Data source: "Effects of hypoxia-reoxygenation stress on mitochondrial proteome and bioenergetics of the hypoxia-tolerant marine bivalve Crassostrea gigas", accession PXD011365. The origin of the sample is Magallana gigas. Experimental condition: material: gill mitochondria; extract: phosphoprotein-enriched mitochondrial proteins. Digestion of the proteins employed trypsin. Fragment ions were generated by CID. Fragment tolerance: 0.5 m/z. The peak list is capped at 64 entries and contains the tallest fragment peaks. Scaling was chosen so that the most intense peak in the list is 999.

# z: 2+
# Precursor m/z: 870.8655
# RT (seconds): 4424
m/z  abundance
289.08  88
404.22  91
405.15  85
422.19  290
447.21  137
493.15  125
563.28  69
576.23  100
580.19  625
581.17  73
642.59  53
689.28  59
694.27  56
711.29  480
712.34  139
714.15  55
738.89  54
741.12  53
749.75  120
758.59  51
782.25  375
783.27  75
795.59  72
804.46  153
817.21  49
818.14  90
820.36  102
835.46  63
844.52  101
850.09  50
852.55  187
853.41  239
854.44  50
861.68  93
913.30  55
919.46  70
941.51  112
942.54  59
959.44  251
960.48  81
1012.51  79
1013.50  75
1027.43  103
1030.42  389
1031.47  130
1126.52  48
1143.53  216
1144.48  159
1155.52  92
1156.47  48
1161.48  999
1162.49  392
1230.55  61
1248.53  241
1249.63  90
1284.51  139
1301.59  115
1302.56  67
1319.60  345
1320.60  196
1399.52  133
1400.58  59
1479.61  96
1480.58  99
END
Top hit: ELVDEKNMAMSAC(+57.02)QD [secure]
Molecular formula: C68H113N19O28S3 | Calculated monoisotopic mass: 1739.7165 Da | Precursor mass error: -0.0 ppm | Matched intensity: 76% | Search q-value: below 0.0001
Ions assigned: {"422.19": "y3", "493.15": "y4", "563.28": "y5-NH3", "580.19": "y5", "581.17": "y5 iso1", "694.27": "y6-NH3", "711.29": "y6", "712.34": "y6 iso1", "749.75": "y13²⁺", "782.25": "y7", "783.27": "y7 iso1", "804.46": "b14²⁺", "861.68": "precursor-H2O²⁺", "913.30": "y8", "941.51": "b8-H2O", "959.44": "b8", "960.48": "b8 iso1", "1012.51": "b9-H2O", "1027.43": "y9", "1030.42": "b9", "1031.47": "b9 iso1", "1143.53": "b10-H2O", "1155.52": "y10", "1156.47": "y10 iso1", "1161.48": "b10", "1162.49": "b10 iso1", "1230.55": "b11-H2O", "1248.53": "b11", "1249.63": "b11 iso1", "1284.51": "y11", "1301.59": "b12-H2O", "1319.60": "b12", "1320.60": "b12 iso1", "1399.52": "y12", "1400.58": "y12 iso1", "1479.61": "b13", "1480.58": "y13-H2O"}